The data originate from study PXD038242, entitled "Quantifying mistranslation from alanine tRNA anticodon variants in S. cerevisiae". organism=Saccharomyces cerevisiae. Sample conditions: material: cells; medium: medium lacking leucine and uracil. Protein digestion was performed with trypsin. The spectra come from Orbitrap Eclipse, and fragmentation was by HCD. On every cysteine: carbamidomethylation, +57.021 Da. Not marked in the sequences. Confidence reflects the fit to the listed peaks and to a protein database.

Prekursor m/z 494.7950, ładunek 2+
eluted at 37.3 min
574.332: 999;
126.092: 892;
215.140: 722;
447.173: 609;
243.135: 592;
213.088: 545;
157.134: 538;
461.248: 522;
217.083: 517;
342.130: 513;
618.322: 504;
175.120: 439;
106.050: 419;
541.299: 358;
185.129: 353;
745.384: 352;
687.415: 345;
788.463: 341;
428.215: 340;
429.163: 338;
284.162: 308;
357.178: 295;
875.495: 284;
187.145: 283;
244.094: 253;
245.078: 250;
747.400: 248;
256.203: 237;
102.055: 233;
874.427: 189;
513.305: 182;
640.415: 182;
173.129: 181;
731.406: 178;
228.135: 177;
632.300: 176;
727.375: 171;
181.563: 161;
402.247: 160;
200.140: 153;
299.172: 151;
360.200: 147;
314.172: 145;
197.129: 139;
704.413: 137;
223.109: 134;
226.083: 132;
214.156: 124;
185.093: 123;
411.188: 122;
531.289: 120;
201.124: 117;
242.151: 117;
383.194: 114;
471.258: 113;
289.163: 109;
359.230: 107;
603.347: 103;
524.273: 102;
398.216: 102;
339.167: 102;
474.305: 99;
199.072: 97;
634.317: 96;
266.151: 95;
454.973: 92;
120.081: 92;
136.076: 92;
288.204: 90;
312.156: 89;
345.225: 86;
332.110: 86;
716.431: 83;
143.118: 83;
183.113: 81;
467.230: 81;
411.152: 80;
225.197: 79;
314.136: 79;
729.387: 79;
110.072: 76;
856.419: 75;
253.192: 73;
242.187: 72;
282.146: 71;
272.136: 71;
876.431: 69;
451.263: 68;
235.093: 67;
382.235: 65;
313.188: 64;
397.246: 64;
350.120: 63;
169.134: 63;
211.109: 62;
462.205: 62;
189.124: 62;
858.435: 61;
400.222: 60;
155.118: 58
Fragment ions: 574.332: y5, 461.248: y4, 175.120: y1, 687.415: y6, 788.463: y7, 284.162: b3-H2O, 875.495: y8, 173.129: a2, 360.200: y3, 201.124: b2, 289.163: y2, 183.113: b2-H2O, 272.136: y2-NH3, 397.246: b4-H2O
ID: LSTILTANR
Reliability: confident, 99%
Chemical formula: C42H77N13O14 | Calculated mass: 987.5713 Da | Error: +4.2 ppm | Cleavages seen: 8 of 8 | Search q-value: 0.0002 | Protein: Uncharacterized protein YFR016C (YFR016C, P43597) | Location: 1164-1172 | Species: Saccharomyces cerevisiae | Precursor neutral mass: 987.575 Da | Order not shown by the fragments: none
Probably co-isolated: ALENLPDES/2 at m/z 494.24, with 106.050: y1, 185.129: b2, 235.093: y2, 314.172: b3, 350.120: y3, 428.215: b4, 447.173: y4, 541.299: b5